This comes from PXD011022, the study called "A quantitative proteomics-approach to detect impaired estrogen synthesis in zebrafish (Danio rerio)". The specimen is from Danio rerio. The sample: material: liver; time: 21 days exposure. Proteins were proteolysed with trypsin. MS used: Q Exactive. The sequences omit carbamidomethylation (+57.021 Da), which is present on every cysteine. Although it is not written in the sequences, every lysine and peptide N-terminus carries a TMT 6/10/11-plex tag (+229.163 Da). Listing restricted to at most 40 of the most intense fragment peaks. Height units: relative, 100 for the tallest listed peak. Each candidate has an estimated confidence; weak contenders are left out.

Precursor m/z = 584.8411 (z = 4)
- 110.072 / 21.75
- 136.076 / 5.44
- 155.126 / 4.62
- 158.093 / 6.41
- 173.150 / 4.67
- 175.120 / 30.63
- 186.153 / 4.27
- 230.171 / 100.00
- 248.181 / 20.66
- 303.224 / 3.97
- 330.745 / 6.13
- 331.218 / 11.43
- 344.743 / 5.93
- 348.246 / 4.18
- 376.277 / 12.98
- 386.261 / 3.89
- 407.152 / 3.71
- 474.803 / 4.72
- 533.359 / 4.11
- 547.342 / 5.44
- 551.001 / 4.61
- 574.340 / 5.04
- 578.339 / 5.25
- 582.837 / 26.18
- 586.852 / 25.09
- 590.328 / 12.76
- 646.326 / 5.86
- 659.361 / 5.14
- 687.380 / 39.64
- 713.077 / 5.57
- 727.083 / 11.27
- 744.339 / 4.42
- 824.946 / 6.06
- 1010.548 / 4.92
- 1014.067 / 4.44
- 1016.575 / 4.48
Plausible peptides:
* TKPYTDQKPGTSGLR (99%)
Modified residues: only the fixed ones
Molecular formula: C95[13C]12H177N24[15N]3O30
Error: -4.9 ppm
Share of listed intensity explained: 66%
Protein match: Phosphoglucomutase-1 (pgm1, Q7SXW7)
Protein positions: 9-23
Species: Danio rerio
Order not shown by the fragments: P3-Y4, T5-D6, Q7-K8, G10-L14
Assignments:
immonium Y 136.076
y1-NH3 158.093
y1 175.120
tag ion 230.171
a1 303.224
b1 331.218
b2^2 344.743
b4^2 474.803
y9-NH3^2 578.339
b6^2 582.837
y9^2 586.852
y6 590.328
y7 687.380
y13^2 824.946
b13-NH3^2 1016.575